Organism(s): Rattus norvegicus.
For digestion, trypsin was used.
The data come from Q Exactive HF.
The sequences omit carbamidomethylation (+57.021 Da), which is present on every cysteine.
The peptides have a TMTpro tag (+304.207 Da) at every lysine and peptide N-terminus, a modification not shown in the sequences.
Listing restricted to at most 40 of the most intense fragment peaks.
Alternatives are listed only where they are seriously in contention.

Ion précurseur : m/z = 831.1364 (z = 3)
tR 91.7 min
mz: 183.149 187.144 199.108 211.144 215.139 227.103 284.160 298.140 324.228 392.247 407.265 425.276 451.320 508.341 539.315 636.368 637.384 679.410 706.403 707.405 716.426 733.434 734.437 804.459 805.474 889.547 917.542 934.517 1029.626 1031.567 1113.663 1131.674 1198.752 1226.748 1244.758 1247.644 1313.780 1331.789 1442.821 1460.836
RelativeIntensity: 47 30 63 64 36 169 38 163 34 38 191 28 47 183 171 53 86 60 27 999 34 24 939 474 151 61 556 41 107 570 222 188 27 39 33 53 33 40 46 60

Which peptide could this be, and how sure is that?
SFPAPLLTLSEPEAPEGK
Posterior probability: 0.99

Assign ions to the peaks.
451.320 y1, 508.341 y2, 637.384 y3, 734.437 y4, 805.474 y5, 934.517 y6, 1031.567 y7, 1247.644 y9, 392.247 b1, 539.315 b2, 636.368 b3, 707.405 b4, 804.459 b5, 917.542 b6, 1131.674 b8, 1244.758 b9, 1331.789 b10, 1460.836 b11, 716.426 y4-H2O, 1113.663 b8-H2O, 1226.748 b9-H2O, 1313.780 b10-H2O, 1442.821 b11-H2O, 679.410 a4, 889.547 a6, 183.149 internal-PL-CO, 187.144 internal-LT-CO, 199.108 internal-EP-CO, 211.144 internal-PL, 215.139 internal-LT, 227.103 internal-EP, 298.140 internal-PEA, 324.228 internal-PLL, 425.276 internal-PLLT

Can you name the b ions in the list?
b1, b2, b3, b4, b5, b6, b8, b9, b10 and b11.

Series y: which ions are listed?
y1, y2, y3, y4, y5, y6, y7 and y9.